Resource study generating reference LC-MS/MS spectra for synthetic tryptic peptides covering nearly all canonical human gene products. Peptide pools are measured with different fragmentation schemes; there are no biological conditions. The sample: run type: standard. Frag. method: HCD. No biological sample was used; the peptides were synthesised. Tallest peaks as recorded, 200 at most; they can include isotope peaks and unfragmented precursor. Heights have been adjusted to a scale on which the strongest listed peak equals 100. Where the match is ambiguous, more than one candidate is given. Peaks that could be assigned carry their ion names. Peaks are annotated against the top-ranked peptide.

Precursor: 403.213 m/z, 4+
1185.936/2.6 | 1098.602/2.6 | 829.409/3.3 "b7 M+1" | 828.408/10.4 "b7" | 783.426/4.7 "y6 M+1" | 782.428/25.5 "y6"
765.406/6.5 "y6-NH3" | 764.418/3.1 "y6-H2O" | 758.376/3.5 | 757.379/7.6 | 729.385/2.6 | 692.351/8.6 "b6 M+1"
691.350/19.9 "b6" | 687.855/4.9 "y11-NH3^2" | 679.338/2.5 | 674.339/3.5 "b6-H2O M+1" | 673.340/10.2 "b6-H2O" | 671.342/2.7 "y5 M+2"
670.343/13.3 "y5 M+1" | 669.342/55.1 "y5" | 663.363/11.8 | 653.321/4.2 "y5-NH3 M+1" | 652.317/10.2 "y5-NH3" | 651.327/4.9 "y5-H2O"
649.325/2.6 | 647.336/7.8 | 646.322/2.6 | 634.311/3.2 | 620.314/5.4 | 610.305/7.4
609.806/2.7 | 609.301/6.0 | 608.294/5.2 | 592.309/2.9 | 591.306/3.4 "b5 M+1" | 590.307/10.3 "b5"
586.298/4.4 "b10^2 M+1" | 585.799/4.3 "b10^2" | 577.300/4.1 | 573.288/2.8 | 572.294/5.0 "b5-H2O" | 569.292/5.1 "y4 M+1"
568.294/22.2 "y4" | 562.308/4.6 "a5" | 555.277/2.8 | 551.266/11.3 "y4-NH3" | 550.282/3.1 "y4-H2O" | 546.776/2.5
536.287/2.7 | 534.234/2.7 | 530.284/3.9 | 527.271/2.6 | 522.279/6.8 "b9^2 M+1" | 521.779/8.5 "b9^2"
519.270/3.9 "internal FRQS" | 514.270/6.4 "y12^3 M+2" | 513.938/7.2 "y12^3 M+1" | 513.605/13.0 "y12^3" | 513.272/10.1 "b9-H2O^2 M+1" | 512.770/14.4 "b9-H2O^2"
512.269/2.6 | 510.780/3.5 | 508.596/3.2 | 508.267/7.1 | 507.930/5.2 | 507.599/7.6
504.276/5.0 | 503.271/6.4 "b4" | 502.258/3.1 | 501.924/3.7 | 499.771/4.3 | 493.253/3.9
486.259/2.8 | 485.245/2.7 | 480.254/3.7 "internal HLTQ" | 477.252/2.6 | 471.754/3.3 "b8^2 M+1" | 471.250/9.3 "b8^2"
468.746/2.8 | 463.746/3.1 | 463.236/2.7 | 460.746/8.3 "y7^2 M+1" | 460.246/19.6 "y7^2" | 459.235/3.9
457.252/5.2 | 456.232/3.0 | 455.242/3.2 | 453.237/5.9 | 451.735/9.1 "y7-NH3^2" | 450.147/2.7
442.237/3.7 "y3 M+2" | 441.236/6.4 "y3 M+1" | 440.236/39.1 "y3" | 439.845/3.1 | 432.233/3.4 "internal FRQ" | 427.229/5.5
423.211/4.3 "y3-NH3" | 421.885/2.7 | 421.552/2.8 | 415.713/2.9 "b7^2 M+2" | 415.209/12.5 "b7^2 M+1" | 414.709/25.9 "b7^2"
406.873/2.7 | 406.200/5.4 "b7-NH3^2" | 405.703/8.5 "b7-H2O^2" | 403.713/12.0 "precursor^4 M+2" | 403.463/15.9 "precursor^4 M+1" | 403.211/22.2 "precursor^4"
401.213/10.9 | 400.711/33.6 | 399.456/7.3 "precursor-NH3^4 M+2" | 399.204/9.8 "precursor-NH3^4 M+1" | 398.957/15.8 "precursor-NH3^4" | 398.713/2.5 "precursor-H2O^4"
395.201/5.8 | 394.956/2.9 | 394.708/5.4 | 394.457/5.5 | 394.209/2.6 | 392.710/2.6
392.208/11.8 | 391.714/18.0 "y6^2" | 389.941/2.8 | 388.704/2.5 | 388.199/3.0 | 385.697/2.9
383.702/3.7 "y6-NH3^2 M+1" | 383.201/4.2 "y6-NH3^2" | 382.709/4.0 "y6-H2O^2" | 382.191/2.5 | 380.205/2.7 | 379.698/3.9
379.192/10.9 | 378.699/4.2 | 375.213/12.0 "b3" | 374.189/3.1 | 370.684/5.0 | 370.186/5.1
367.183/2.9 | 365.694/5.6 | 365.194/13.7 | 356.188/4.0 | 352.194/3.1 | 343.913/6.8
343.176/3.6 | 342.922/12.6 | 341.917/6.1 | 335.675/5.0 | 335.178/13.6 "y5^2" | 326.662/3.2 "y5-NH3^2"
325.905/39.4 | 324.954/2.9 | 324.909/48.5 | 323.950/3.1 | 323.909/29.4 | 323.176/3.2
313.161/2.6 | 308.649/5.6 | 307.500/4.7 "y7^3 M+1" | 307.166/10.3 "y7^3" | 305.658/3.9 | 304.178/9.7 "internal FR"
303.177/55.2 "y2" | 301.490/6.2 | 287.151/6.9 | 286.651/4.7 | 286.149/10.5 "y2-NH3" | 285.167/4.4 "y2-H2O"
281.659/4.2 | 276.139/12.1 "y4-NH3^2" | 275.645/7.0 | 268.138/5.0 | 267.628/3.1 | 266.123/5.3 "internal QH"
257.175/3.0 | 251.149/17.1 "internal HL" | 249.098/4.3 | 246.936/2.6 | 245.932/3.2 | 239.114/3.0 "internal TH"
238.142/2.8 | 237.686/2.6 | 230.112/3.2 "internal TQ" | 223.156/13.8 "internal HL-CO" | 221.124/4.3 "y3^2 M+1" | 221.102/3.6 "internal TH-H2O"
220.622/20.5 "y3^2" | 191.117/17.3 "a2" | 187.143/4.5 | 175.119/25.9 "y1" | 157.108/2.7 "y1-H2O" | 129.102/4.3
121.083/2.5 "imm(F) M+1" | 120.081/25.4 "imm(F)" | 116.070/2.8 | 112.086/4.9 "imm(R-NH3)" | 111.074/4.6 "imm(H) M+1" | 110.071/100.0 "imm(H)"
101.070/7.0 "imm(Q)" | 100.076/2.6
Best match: AFRQSTHLTQHQR 99%
Modifications: none
Molecular formula: C68H108N26O20
Calculated monoisotopic mass: 1608.8233 Da
Cleavages seen: 11 of 12
Stretches of unproven order: F2-R3